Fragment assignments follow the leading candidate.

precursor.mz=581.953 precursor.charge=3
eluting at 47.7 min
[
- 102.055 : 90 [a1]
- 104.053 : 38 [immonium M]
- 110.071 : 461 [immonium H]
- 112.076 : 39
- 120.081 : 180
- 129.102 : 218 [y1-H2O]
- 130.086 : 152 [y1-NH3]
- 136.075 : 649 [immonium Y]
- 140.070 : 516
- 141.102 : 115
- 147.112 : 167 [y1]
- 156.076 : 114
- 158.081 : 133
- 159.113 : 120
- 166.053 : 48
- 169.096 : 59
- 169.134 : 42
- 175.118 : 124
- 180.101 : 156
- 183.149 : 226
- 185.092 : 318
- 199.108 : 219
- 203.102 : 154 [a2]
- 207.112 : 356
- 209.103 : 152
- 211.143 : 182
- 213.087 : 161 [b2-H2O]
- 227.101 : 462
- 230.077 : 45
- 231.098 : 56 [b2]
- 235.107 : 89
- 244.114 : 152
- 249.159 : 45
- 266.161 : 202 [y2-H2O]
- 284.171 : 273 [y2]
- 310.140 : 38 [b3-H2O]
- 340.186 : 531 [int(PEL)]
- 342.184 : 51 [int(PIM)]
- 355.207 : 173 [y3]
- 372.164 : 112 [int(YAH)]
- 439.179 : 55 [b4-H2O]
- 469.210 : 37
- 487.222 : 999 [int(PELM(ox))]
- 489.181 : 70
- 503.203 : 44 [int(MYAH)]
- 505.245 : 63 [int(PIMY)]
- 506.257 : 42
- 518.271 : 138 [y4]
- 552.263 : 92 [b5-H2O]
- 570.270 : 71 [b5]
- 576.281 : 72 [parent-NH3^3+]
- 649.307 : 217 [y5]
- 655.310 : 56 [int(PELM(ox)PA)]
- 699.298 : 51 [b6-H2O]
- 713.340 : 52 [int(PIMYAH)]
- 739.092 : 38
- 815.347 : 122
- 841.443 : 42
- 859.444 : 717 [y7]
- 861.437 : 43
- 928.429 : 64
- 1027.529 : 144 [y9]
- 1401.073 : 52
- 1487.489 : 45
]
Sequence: ETPELM(ox)PAPIMYAHK
Confidence in the match: firm
PTMs: oxidation on M6
Molecular formula: C78H122N18O23S2
Matched intensity: 59%
Backbone bonds with an ion: 9 of 14
Precursor neutral mass: 1742.837 Da

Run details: Recorded for this sample: material: cell pellet. Protease used: trypsin. MS/MS acquired on Q Exactive.